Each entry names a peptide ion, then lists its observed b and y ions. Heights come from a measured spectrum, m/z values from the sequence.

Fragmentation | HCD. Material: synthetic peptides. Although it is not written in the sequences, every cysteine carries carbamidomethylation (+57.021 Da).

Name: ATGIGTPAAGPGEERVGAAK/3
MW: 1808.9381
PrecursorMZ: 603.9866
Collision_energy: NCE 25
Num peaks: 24
145.097 9 y3 2+
147.113 3 y1
173.092 17 b2
218.150 1 y2
230.114 5 b3
301.193 1 y6 2+
343.198 10 b4
346.208 1 y4
400.219 3 b5
501.267 4 b6
507.272 1 y10 2+
535.783 6 y11 2+
571.302 4 y12 2+
598.320 35 b7
606.820 3 y13 2+
655.347 100 y14 2+
705.870 16 y15 2+
734.381 97 y16 2+
790.923 8 y17 2+
819.434 42 y18 2+
1013.537 2 y10
1070.559 2 y11
1141.596 1 y12
1309.686 1 y14

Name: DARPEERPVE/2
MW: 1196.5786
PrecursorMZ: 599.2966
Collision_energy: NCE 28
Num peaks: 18
148.060 1 y1
187.071 1 b2
247.129 1 y2
343.172 7 b3
344.182 3 y3
427.709 6 b7 2+
428.214 4 y7 2+
476.236 1 b8 2+
500.283 2 y4
506.265 2 y8 2+
525.770 7 b9 2+
541.783 100 y9 2+
569.268 6 b5
629.325 6 y5
698.310 2 b6
758.368 1 y6
854.411 1 b7
855.421 8 y7

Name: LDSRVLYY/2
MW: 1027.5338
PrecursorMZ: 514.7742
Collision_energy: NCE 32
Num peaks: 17
182.081 68 y1
229.118 10 b2
236.629 1 b4 2+
286.164 3 b5 2+
316.150 1 b3
342.706 3 b6 2+
345.145 32 y2
424.237 1 b7 2+
458.229 2 y3
458.232 2 y7 2+
472.251 14 b4
571.320 32 b5
684.404 100 b6
713.398 2 y5
800.430 43 y6
847.467 58 b7
915.457 43 y7

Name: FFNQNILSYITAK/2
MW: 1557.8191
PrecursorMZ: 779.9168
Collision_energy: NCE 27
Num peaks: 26
147.113 8 y1
218.150 11 y2
295.144 35 b2
319.198 40 y3
409.187 17 b3
432.282 19 y4
537.246 11 b4
575.827 4 y10 2+
595.345 19 y5
632.848 18 y11 2+
651.289 11 b5
682.377 52 y6
706.383 7 y12 2+
764.373 15 b6
795.461 100 y7
877.457 4 b7
908.545 33 y8
964.489 2 b8
1022.588 51 y9
1127.552 2 b9
1150.647 22 y10
1240.636 2 b10
1264.690 37 y11
1341.684 1 b11
1411.758 2 y12
1412.721 1 b12

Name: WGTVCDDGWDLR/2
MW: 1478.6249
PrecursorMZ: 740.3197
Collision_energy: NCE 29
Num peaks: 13
175.119 30 y1
244.108 18 b2
288.203 76 y2
345.156 29 b3
403.230 6 y3
518.711 6 y8 2+
646.331 45 y5
761.358 28 y6
876.385 39 y7
1036.415 100 y8
1135.484 33 y9
1236.531 15 y10
1293.553 32 y11

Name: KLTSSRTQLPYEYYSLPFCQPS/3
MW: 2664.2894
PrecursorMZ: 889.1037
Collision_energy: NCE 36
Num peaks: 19
106.050 4 y1
203.103 100 y2
242.186 3 b2
331.161 3 y3
343.234 1 b3
451.756 1 b8 2+
491.192 1 y4
508.298 4 b9 2+
556.825 2 b10 2+
638.356 4 b11 2+
702.878 12 b12 2+
735.313 5 y6
784.409 10 b13 2+
865.941 4 b14 2+
902.505 3 b8
909.457 5 b15 2+
965.999 3 b16 2+
1015.589 9 b9
1404.748 1 b12

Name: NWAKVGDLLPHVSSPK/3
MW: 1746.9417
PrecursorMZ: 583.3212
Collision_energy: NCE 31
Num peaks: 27
147.113 9 y1
244.166 13 y2
301.130 20 b2
327.682 12 y6 2+
372.167 13 b3
376.208 73 y7 2+
418.230 12 y4
432.751 2 y8 2+
442.735 3 b8 2+
489.293 3 y9 2+
517.298 20 y5
575.317 6 y11 2+
616.333 3 b11 2+
624.851 9 y12 2+
654.357 19 y6
688.898 19 y13 2+
724.417 18 y14 2+
751.410 100 y7
752.899 5 b14 2+
771.378 14 b7
801.425 7 b15 2+
864.494 10 y8
884.462 18 b8
977.578 2 y9
997.547 7 b9
1149.626 12 y11
1248.695 3 y12

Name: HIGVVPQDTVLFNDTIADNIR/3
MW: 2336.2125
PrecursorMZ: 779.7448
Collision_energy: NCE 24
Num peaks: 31
175.119 20 y1
251.150 8 b2
288.203 9 y2
402.246 21 y3
407.240 13 b4
474.251 60 b9 2+
506.309 98 b5
516.259 6 y9 2+
517.273 45 y4
523.785 45 b10 2+
580.327 49 b11 2+
588.310 99 y5
589.794 24 y10 2+
646.336 11 y11 2+
653.861 24 b12 2+
701.394 42 y6
710.883 9 b13 2+
731.420 11 b7
768.396 23 b14 2+
802.442 54 y7
818.920 18 b15 2+
846.447 18 b8
916.463 35 y16 2+
917.469 52 y8
947.495 35 b9
1031.512 100 y9
1046.563 91 b10
1159.647 45 b11
1178.580 68 y10
1291.664 42 y11
1306.715 10 b12